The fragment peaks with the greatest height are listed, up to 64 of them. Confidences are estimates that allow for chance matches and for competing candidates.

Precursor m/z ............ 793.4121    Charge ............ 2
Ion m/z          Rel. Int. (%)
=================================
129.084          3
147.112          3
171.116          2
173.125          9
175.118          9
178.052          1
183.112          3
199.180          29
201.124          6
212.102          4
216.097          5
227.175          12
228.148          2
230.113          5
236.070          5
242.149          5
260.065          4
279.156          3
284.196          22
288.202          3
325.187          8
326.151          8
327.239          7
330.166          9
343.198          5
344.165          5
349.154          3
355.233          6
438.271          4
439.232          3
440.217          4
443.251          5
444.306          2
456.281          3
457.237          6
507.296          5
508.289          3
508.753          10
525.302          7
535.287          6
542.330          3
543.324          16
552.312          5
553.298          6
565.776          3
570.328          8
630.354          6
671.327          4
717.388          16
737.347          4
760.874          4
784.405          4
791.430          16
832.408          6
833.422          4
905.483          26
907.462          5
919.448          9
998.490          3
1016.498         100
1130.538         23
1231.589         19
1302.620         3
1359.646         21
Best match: IIGATNPSDSSPGTIR
P(correct): 0.99
Modifications: none
Chemical formula: C66H112N20O25
Theoretical neutral mass: 1584.8107 Da
Neutral mass: 1584.810 Da
Order not shown by the fragments: P12-T14
What each peak is: 175.12 [y1] | 199.18 [a2] | 212.10 [int(NP)] | 216.10 [int(TN)] | 227.18 [b2] | 230.11 [int(GAT)] | 242.15 [int(IGA)] | 284.20 [b3] | 288.20 [y2] | 327.24 [a4] | 343.20 [int(IGAT)] | 355.23 [b4] | 438.27 [b5-18] | 456.28 [b5] | 508.75 [y10(2+)] | 542.33 [a6] | 543.32 [y5] | 552.31 [b6-18] | 553.30 [b6-17] | 565.78 [y11(2+)] | 570.33 [b6] | 630.35 [y6] | 671.33 [y14-18(2+)] | 717.39 [y7] | 784.41 [prec-18(2+)] | 832.41 [y8] | 919.45 [y9] | 998.49 [y10-18] | 1016.50 [y10] | 1130.54 [y11] | 1231.59 [y12] | 1302.62 [y13] | 1359.65 [y14]

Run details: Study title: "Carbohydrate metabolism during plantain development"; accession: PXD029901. The sample analysed here came from Musa AAB Group. The sample: material: fruit pulp; extract: phenol extraction, ammonium acetate precipitation, tryptic digest. The proteins underwent trypsin digestion. Recorded on Q Exactive.